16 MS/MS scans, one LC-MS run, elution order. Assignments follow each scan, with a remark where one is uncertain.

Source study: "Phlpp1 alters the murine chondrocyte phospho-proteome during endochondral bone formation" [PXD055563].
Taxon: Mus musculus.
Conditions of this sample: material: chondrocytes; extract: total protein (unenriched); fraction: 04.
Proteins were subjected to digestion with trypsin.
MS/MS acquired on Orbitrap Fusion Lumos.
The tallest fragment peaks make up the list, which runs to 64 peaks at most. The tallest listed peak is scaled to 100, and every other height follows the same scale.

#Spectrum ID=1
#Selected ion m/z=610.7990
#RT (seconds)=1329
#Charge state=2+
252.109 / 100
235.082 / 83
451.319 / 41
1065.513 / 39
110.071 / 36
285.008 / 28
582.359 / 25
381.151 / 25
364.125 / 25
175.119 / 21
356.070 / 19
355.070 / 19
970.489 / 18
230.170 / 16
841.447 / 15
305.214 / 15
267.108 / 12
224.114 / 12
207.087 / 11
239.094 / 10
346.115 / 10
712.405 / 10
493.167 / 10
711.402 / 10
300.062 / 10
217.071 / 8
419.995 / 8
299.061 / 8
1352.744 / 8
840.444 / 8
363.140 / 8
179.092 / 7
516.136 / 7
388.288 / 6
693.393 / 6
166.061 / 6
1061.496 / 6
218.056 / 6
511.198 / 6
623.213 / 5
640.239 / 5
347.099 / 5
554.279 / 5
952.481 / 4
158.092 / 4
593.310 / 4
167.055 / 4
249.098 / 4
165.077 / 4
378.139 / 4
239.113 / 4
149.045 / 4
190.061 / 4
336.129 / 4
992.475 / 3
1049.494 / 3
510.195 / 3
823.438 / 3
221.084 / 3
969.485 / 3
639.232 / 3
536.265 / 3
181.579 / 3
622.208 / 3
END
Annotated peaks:
451.319: y1 +K(tmtpro)
582.359: y2 +M
711.402: y3 +E
840.444: y4 +E
969.485: y5 +E
252.109: b2 +NH
381.151: b3 +E
510.195: b4 +E
639.232: b5 +E
693.393: y3-H2O
235.082: b2-NH3
363.140: b3-H2O
364.125: b3-NH3
493.167: b4-NH3
622.208: b5-NH3
224.114: a2
239.113: HE-CO internal
249.098: HE-H2O internal
267.108: HE internal
110.071: H immonium
305.214: intact tag
Suggested sequence: NHEEEMK(tmtpro)
How sure: 98%
Next best: none close
Modifications: a TMTpro tag on K7
Neutral mass: 1219.583 Da

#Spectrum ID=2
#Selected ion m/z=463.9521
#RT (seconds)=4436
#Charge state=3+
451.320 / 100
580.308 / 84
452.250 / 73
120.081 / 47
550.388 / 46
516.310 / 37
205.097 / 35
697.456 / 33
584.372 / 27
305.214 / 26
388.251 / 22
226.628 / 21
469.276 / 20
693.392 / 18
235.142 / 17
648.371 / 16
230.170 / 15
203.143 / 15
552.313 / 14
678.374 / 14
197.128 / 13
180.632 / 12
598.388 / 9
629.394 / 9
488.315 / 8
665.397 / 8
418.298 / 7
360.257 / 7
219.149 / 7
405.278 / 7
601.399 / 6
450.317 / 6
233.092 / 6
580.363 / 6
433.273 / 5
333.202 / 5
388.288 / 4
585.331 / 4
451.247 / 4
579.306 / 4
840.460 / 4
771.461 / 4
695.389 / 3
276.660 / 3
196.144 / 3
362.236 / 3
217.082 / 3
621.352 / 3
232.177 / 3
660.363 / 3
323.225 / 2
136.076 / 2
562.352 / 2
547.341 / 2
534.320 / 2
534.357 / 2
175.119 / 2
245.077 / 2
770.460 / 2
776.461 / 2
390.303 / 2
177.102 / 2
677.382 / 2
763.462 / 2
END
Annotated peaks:
451.320: y1 +K(tmtpro)
598.388: y2 +F
362.236: b1 +(tmtpro)-G
433.273: b2 +A
534.320: b3 +T
621.352: b4 +S
678.374: b5 +G
516.310: b3-H2O
660.363: b5-H2O
405.278: a2
120.081: F immonium
305.214: intact tag
Suggested sequence: (tmtpro)-GATSGLFK(tmtpro) at M+1
How sure: 98%
Next best: none close
Modifications: a TMTpro tag on the N-terminus and a TMTpro tag on K8
Neutral mass: 1388.834 Da (M+1 peak)

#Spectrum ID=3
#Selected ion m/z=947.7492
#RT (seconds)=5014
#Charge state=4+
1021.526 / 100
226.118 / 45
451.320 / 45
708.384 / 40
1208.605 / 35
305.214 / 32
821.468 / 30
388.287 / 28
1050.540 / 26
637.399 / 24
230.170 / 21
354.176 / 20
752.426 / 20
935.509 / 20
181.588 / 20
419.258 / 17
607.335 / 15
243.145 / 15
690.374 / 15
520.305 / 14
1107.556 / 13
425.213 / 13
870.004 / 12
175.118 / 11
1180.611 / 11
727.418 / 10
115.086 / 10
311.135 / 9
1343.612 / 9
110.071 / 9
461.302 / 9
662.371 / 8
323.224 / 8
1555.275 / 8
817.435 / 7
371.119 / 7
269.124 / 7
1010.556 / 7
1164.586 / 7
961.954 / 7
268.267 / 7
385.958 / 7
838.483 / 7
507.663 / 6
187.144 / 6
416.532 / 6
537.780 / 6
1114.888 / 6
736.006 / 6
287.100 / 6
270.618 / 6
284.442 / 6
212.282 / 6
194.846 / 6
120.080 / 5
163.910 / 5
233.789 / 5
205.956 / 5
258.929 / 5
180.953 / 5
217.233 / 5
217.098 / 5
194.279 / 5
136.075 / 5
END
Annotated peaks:
451.320: y1 +K(tmtpro)
637.399: y2 +W
752.426: y3 +D
1021.526: y6 +PGD
727.418: y7++ +K(tmtpro)
870.004: y10++ +ATI
419.258: b1 +(tmtpro)-N
520.305: b2 +T
607.335: b3 +S
708.384: b4 +T
821.468: b5 +I
935.509: b6 +N
1050.540: b7 +N(deam)
1107.556: b8 +G
1208.605: b9 +T
690.374: b4-H2O
1180.611: a9
226.118: PQ internal
287.100: NN(deam)G internal
354.176: PQQ internal
425.213: PQQA internal
305.214: intact tag
Suggested sequence: (tmtpro)-NTSTINN(deam)GTPQQAQSMAATIK(tmtpro)PGDDWK(tmtpro)
How sure: 98%
Next best: none close
Modifications: a TMTpro tag on the N-terminus, deamidation on N7, a TMTpro tag on K21 and a TMTpro tag on K27
Protein's organism: Mus musculus
Neutral mass: 3786.968 Da

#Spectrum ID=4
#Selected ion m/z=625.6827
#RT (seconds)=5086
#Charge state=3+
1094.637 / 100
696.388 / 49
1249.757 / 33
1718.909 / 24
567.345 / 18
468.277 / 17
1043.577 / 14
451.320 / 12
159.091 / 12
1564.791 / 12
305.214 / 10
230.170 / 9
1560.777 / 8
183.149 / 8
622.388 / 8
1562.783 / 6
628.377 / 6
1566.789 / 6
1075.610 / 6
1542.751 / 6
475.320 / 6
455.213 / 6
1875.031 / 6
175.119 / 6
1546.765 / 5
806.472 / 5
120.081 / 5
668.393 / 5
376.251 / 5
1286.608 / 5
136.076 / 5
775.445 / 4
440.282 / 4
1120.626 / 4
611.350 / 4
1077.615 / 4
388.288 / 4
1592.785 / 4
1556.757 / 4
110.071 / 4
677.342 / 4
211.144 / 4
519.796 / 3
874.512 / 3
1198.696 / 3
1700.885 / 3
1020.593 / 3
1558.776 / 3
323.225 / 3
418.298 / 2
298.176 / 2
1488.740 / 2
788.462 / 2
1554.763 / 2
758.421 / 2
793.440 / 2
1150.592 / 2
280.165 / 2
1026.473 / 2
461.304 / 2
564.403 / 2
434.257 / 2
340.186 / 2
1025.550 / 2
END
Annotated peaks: -
Suggested sequence: none found
Neutral mass: 1874.026 Da

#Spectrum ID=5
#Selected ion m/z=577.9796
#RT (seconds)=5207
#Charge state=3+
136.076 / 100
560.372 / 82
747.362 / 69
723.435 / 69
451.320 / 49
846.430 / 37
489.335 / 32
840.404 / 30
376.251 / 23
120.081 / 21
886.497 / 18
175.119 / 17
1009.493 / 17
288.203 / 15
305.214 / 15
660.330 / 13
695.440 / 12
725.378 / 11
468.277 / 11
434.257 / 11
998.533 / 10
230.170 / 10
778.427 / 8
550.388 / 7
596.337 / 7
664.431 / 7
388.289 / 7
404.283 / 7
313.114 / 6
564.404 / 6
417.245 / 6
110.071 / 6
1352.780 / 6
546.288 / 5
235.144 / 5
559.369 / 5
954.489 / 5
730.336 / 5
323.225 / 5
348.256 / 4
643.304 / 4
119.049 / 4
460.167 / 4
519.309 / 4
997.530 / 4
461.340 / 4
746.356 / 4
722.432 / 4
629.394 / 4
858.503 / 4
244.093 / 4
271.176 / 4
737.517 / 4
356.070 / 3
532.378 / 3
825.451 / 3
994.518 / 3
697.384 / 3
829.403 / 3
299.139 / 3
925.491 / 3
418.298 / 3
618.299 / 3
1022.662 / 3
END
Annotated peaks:
175.119: y1 +R
288.203: y2 +L
417.245: y3 +E
546.288: y4 +E
660.330: y5 +N
747.362: y6 +S
846.430: y7 +V
1009.493: y8 +Y
376.251: b1 +(tmtpro)-A
489.335: b2 +I
560.372: b3 +A
723.435: b4 +Y
886.497: b5 +Y
271.176: y2-NH3
643.304: y5-NH3
730.336: y6-NH3
829.403: y7-NH3
348.256: a1
461.340: a2
532.378: a3
695.440: a4
858.503: a5
244.093: NE internal
460.167: SNEE internal
136.076: Y immonium
305.214: intact tag
Suggested sequence: (tmtpro)-AIAYYVSNEELR
How sure: 99%
Next best: none close
Modifications: a TMTpro tag on the N-terminus
Protein's organism: Mus musculus
Neutral mass: 1730.917 Da

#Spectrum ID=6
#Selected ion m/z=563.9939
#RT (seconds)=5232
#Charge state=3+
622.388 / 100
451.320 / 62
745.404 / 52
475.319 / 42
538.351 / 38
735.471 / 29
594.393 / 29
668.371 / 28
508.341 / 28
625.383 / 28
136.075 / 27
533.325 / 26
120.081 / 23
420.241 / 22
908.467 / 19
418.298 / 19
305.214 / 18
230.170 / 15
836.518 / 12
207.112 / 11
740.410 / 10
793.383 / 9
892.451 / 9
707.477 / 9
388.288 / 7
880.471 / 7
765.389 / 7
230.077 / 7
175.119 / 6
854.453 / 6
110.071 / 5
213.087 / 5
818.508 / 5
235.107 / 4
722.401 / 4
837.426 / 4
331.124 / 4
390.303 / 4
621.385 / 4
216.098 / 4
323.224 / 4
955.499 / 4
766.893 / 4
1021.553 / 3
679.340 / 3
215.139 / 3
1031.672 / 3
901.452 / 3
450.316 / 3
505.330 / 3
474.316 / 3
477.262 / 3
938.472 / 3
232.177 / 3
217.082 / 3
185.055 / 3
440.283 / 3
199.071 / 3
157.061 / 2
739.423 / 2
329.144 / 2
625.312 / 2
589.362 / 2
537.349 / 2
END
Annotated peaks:
451.320: y1 +K(tmtpro)
538.351: y2 +S
625.383: y3 +S
740.410: y4 +N(deam)
854.453: y5 +N
955.499: y6 +T
418.298: b1 +(tmtpro)-L
475.319: b2 +G
622.388: b3 +F
735.471: b4 +I
836.518: b5 +T
722.401: y4-H2O
837.426: y5-NH3
938.472: y6-NH3
818.508: b5-H2O
390.303: a1
594.393: a3
707.477: a4
215.139: IT internal
216.098: TN internal
230.077: NN(deam) internal
331.124: TNN(deam) internal
120.081: F immonium
305.214: intact tag
Suggested sequence: (tmtpro)-LGFITNN(deam)SSK(tmtpro)
How sure: 85%
Next best: (tmtpro)-LGFITN(deam)NSSK(tmtpro) (10%)
Modifications: a TMTpro tag on the N-terminus, deamidation on N7 and a TMTpro tag on K10
Protein's organism: Mus musculus
Neutral mass: 1688.960 Da

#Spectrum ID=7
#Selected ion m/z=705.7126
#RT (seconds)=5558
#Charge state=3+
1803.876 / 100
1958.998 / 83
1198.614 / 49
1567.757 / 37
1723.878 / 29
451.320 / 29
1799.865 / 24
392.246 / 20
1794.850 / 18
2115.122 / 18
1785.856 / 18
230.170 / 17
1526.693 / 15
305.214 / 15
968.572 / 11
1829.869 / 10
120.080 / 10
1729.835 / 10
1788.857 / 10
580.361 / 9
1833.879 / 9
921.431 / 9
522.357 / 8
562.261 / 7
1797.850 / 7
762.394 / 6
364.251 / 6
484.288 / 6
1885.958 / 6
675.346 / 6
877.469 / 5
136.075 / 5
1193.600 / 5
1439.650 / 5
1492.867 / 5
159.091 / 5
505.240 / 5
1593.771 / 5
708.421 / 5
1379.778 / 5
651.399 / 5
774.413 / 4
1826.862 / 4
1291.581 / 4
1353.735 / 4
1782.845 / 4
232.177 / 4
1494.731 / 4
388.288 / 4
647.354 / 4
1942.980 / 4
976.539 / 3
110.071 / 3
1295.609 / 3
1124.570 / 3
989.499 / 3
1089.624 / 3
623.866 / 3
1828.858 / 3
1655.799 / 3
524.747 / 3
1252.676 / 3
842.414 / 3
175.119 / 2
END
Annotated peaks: -
Suggested sequence: no confident match
Neutral mass: 2114.116 Da

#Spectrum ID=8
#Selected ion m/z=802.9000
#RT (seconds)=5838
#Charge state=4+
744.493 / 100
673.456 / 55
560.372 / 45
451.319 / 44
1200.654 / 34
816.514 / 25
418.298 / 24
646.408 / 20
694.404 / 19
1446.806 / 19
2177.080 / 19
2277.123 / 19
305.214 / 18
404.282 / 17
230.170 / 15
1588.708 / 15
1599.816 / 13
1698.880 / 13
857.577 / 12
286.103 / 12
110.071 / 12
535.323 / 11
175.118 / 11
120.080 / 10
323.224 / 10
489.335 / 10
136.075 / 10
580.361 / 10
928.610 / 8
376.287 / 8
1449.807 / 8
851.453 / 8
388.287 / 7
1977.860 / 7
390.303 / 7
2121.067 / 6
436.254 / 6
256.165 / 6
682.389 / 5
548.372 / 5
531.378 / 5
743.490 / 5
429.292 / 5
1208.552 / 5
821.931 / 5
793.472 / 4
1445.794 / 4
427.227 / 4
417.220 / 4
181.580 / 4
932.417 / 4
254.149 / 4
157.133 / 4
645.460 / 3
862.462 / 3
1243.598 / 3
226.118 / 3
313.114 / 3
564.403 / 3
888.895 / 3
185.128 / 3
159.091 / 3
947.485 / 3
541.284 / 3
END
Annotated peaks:
451.319: y1 +K(tmtpro)
580.361: y2 +E
694.404: y3 +N
793.472: y4 +V
1588.708: y10
888.895: y12++ +ST
932.417: y13++ +S
1977.860: y14 +N
418.298: b1 +(tmtpro)-L
489.335: b2 +A
560.372: b3 +A
673.456: b4 +L
744.493: b5 +A
857.577: b6 +L
928.610: b7 +A
390.303: a1
645.460: a4
157.133: AL-CO internal
185.128: AL internal
256.165: AAL internal
305.214: intact tag
Suggested sequence: (tmtpro)-LAALALASSENSSTPEEC(cam)EEVNEK(tmtpro) and a sodium ion in place of a proton (+21.982 Da), position not fixed by the fragments
How sure: 90%
Next best: none close
Protein's organism: Mus musculus
Neutral mass: 3207.571 Da

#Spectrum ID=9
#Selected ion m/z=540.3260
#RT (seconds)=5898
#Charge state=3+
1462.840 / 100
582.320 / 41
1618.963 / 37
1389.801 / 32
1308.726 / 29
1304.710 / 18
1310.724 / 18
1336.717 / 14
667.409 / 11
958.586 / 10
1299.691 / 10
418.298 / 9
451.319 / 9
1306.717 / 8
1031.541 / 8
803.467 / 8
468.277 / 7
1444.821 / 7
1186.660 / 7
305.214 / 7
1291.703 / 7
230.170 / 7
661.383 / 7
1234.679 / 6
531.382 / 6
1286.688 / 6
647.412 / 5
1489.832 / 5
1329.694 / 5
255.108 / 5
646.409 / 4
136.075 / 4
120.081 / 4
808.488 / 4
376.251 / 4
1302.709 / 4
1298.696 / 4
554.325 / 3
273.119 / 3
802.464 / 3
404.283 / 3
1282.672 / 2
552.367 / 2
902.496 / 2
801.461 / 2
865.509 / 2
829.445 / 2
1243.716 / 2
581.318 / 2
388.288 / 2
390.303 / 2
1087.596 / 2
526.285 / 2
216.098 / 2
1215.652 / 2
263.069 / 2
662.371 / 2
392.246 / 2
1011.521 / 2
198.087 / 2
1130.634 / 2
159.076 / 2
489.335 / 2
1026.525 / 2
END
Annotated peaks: -
Suggested sequence: unidentified
Neutral mass: 1617.956 Da

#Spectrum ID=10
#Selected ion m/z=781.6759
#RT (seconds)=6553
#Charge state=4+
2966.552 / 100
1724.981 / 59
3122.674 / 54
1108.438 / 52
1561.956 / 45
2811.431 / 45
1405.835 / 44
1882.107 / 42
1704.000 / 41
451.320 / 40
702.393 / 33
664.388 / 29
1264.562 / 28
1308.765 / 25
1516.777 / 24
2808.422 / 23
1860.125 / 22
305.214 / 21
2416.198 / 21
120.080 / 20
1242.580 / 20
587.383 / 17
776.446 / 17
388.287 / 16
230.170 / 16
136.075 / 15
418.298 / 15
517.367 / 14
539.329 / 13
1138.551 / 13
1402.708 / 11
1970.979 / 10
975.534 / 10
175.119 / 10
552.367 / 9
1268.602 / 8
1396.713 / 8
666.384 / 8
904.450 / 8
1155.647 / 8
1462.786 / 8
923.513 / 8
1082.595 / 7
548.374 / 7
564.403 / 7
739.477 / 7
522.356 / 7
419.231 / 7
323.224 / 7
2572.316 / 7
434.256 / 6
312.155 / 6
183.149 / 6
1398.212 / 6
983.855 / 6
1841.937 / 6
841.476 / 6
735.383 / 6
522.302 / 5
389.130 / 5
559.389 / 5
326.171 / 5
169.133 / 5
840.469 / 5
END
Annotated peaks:
451.320: y1 +K(tmtpro)
552.367: y2 +T
522.302: y7++
1882.107: y14
666.384: y15+++ +D
434.256: b1 +(tmtpro)-E
735.383: b4 +ATE
1242.580: b9
2572.316: b21
120.080: F immonium
136.075: Y immonium
305.214: intact tag
Suggested sequence: (tmtpro)-EATESFASDPILYRPVAVALDTK(tmtpro) with a sodium ion in place of a proton (+21.982 Da) (unlocalised)
How sure: 40%
Next best: other (60%)
Neutral mass: 3122.674 Da

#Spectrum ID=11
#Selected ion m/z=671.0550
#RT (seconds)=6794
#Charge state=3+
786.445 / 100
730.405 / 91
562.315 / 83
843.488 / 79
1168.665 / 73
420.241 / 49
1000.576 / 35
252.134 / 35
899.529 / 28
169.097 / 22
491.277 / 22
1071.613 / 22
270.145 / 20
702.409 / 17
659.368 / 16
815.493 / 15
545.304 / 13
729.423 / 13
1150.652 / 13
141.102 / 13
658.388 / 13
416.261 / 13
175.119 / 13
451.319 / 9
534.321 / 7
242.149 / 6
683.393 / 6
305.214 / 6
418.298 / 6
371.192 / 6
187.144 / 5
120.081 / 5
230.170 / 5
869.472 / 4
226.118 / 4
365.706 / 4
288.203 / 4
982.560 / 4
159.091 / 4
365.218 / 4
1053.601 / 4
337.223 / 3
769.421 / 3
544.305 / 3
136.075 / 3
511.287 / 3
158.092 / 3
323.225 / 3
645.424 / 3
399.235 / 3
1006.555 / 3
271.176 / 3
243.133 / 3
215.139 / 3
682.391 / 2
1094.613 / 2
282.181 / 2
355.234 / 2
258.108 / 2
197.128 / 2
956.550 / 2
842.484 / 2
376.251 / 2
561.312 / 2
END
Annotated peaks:
175.119: y1 +R
288.203: y2 +L
416.261: y3 +Q
545.304: y4 +E
658.388: y5 +L
729.423: y6 +A
365.218: y6++
786.445: y7 +G
899.529: y8 +L
1000.576: y9 +T
1071.613: y10 +A
1168.665: y11 +P
420.241: b1 +(tmtpro)-N(deam)
491.277: b2 +A
562.315: b3 +A
659.368: b4 +P
730.405: b5 +A
843.488: b6 +L
158.092: y1-NH3
271.176: y2-NH3
399.235: y3-NH3
769.421: y7-NH3
982.560: y9-H2O
1053.601: y10-H2O
1150.652: y11-H2O
544.305: b3-H2O
1094.613: b9-H2O
534.321: a3
702.409: a5
815.493: a6
141.102: AP-CO internal
169.097: AP internal
187.144: TL-CO internal
197.128: TL-H2O internal
215.139: TL internal
242.149: QL internal
243.133: LE internal
252.134: PAT-H2O internal
258.108: EQ internal
270.145: PAT internal
282.181: PAL internal
355.234: LGAL internal
371.192: LEQ internal
511.287: PATLGA internal
305.214: intact tag
Suggested sequence: (tmtpro)-N(deam)AAPALPATLGALEQLR
How sure: 99%
Next best: none close
Modifications: a TMTpro tag on the N-terminus and deamidation on N1
Protein's organism: Mus musculus
Neutral mass: 2010.143 Da

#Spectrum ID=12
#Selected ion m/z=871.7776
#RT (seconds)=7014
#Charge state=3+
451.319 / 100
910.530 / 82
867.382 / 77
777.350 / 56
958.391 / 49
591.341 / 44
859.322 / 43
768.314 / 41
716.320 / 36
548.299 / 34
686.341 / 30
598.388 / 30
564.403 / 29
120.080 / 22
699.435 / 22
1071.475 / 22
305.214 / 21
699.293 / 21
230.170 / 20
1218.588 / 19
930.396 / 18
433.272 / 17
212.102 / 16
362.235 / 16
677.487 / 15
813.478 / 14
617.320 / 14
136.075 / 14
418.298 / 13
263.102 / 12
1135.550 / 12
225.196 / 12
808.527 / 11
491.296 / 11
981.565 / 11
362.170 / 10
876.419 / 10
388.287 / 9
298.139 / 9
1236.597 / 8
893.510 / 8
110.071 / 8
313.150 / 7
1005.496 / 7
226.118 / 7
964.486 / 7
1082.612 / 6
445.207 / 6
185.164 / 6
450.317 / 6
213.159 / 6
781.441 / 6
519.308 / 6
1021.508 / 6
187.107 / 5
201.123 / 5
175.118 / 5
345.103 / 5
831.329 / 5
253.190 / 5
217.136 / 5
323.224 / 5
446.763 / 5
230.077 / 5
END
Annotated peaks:
451.319: y1 +K(tmtpro)
598.388: y2 +F
699.435: y3 +T
813.478: y4 +N
910.530: y5 +P
981.565: y6 +A
1082.612: y7 +T
591.341: y8++ +V
362.235: b1 +(tmtpro)-G
433.272: b2 +A
548.299: b3 +D
699.293: b4 +C(triox)
859.322: b5 +C(cam)
958.391: b6 +V
1071.475: b7 +L
893.510: y5-NH3
446.763: y5-H2O++
831.329: a5
930.396: a6
185.164: VL-CO internal
201.123: VT internal
212.102: PN internal
213.159: VL internal
263.102: FD internal
313.150: PNT internal
362.170: VFD internal
120.080: F immonium
305.214: intact tag
Suggested sequence: (tmtpro)-GADC(triox)C(cam)VLVFDVTAPNTFK(tmtpro)
How sure: 90%
Next best: none close
Modifications: a TMTpro tag on the N-terminus, trioxidation on C4, carbamidomethylation on C5 and a TMTpro tag on K18
Protein's organism: Mus musculus
Neutral mass: 2612.311 Da

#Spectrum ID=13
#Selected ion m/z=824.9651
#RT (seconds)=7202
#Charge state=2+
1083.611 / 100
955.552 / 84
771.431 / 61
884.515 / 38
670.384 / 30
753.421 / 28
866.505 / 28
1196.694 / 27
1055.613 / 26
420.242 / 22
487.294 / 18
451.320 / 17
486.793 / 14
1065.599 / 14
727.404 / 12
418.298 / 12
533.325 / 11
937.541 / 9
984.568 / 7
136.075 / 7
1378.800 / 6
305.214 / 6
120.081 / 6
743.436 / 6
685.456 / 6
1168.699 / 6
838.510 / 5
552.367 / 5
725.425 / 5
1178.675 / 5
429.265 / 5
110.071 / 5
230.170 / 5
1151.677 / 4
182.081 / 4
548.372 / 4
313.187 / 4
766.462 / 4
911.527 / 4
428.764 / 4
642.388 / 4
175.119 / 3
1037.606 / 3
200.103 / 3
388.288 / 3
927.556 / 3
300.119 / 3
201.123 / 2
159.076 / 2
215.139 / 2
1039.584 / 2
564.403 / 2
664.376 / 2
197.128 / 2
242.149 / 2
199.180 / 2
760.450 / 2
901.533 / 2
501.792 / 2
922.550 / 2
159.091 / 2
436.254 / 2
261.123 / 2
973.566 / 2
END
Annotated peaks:
182.081: y1 +Y
420.242: b1 +(tmtpro)-D
533.325: b2 +I
670.384: b3 +H
771.431: b4 +T
884.515: b5 +L
955.552: b6 +A
1083.611: b7 +Q
1196.694: b8 +L
753.421: b4-H2O
866.505: b5-H2O
937.541: b6-H2O
1065.599: b7-H2O
1178.675: b8-H2O
1378.800: b10-H2O
725.425: b11-H2O++
642.388: a3
743.436: a4
927.556: a6
1055.613: a7
1168.699: a8
159.076: SA internal
197.128: TL-H2O internal
200.103: AQ internal
201.123: IS internal
215.139: TL internal
242.149: QL internal
313.187: LAQ internal
110.071: H immonium
136.075: Y immonium
305.214: intact tag
Suggested sequence: (tmtpro)-DIHTLAQLISAY
How sure: 99%
Next best: none close
Modifications: a TMTpro tag on the N-terminus
Protein's organism: Mus musculus
Neutral mass: 1647.916 Da

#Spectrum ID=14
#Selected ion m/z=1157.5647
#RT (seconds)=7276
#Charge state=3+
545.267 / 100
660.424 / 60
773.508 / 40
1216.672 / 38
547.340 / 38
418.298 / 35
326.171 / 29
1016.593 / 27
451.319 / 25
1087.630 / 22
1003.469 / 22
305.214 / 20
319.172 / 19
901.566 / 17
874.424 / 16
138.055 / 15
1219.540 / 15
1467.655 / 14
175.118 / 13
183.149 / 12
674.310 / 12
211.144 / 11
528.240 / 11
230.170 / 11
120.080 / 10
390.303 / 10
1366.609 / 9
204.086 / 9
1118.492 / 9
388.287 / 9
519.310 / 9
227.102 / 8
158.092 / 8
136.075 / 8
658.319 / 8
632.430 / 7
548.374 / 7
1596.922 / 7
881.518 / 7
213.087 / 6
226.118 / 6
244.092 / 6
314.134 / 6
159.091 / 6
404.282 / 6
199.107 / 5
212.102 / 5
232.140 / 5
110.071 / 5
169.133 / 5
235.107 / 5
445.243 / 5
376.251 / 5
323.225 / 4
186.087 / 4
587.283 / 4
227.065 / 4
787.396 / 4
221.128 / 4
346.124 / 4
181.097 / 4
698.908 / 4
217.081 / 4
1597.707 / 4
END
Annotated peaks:
175.118: y1 +R
232.140: y2 +G
319.172: y3 +S
545.267: y5 +PE
674.310: y6 +E
787.396: y7 +L
874.424: y8 +S
1003.469: y9 +E
1118.492: y10 +D
1219.540: y11 +T
1366.609: y12 +F
1467.655: y13 +T
418.298: b1 +(tmtpro)-I
547.340: b2 +E
660.424: b3 +L
773.508: b4 +L
901.566: b5 +Q
1016.593: b6 +D
1087.630: b7 +A
1216.672: b8 +E
158.092: y1-NH3
528.240: y5-NH3
390.303: a1
632.430: a3
183.149: PL-CO internal
186.087: NA internal
199.107: EP-CO internal
211.144: PL internal
217.081: TD internal
227.102: EP internal
244.092: QD internal
314.134: PES internal
326.171: PLD internal
346.124: TDE internal
587.283: PLDFN internal
658.319: PLDFNA internal
120.080: F immonium
305.214: intact tag
Suggested sequence: (tmtpro)-IELLQDAEPLDFNAETFTDESLEPESGR at M+1
How sure: 95%
Next best: none close
Modifications: a TMTpro tag on the N-terminus
Protein's organism: Mus musculus
Neutral mass: 3469.672 Da (M+1 peak)

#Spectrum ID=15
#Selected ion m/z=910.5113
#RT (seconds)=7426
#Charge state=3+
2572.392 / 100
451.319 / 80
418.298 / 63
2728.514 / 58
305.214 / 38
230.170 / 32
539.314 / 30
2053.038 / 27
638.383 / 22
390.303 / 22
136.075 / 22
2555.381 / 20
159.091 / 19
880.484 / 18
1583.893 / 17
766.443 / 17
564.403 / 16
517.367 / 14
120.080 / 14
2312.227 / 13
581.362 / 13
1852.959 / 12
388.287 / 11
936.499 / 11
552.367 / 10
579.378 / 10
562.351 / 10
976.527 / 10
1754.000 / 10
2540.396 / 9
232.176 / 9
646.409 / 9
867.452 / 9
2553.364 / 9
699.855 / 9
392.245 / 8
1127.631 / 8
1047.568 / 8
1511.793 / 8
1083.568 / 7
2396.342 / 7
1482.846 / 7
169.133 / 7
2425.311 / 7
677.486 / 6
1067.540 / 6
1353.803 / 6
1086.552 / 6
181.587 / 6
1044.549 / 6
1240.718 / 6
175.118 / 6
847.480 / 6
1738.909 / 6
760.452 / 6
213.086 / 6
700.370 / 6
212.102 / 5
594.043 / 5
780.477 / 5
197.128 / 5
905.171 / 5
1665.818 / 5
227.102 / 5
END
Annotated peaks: -
Suggested sequence: not identified
Neutral mass: 2728.512 Da

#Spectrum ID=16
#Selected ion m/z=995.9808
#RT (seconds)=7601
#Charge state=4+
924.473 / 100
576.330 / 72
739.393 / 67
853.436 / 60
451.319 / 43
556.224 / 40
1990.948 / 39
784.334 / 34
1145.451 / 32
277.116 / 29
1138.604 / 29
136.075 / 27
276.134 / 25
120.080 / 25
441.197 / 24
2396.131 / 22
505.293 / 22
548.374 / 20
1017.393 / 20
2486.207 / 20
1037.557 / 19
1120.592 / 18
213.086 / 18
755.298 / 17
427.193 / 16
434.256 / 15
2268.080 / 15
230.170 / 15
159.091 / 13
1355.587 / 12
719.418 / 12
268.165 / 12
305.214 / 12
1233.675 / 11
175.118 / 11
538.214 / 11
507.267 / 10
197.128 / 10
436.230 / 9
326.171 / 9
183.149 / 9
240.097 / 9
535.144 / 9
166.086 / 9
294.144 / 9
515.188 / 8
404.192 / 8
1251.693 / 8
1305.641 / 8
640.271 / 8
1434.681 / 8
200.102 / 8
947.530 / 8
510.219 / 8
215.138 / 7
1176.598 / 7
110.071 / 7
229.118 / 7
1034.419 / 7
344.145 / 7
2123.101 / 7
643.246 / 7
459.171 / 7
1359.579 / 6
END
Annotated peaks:
166.086: y1 +F
294.144: y2 +Q
434.256: b1 +(tmtpro)-E
505.293: b2 +A
576.330: b3 +A
739.393: b4 +Y
853.436: b5 +N
924.473: b6 +A
1037.557: b7 +I
1138.604: b8 +T
1251.693: b9 +L
2268.080: b17
2396.131: b18 +Q
276.134: y2-H2O
277.116: y2-NH3
404.192: y3-H2O
1120.592: b8-H2O
1233.675: b9-H2O
1990.948: parent++
197.128: IT-H2O internal
200.102: AQ internal
213.086: PD internal
215.138: IT internal
229.118: DL internal
326.171: LPD internal
344.145: DLD internal
441.197: PDLD internal
459.171: DLDD internal
515.188: HDFD internal
556.224: PDLDD internal
640.271: PEEFH internal
755.298: PEEFHD internal
110.071: H immonium
120.080: F immonium
136.075: Y immonium
305.214: intact tag
Suggested sequence: (tmtpro)-EAAYNAITLPEEFHDFDQPLPDLDDIDVAQQF
How sure: 90%
Next best: none close
Modifications: a TMTpro tag on the N-terminus
Protein's organism: Mus musculus
Neutral mass: 3979.894 Da